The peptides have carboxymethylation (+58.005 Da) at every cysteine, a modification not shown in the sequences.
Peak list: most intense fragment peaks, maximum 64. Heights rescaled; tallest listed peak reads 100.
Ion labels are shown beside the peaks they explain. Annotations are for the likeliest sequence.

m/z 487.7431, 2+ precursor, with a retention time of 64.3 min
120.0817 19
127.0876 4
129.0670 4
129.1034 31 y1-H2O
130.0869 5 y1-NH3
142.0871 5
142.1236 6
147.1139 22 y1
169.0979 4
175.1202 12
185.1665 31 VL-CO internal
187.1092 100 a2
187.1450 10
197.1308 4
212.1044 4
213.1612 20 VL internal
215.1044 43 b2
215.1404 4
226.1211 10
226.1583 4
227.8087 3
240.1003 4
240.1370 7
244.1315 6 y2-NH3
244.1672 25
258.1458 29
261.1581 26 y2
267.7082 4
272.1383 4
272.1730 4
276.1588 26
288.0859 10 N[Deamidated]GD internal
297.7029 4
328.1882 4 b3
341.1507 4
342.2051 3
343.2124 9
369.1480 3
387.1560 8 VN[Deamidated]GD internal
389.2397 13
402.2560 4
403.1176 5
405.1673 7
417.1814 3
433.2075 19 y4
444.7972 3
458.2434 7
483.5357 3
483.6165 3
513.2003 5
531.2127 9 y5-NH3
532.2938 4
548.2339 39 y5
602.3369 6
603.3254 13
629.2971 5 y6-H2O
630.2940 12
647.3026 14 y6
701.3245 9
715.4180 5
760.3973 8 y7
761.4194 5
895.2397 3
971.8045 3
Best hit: DVLVN[Deamidated]GDNK [almost certain, 99%]
Chemical formula: C40H67N11O17; Mass error: +0.0 ppm; Share of listed intensity explained: 55%; Bonds covered: 6 of 8; Protein: Serine/threonine-protein kinase MRCK alpha (CDC42BPA, Q5VT25); Location: 127-135

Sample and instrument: The sample was sourced from Homo sapiens. Sample conditions: material: immortalized podocytes, streptavidin pulldown; treatment: BioID bait Cdc42; genotype: nucleotide-free mutant. Protease used: trypsin. The mass spectrometer was Orbitrap Fusion.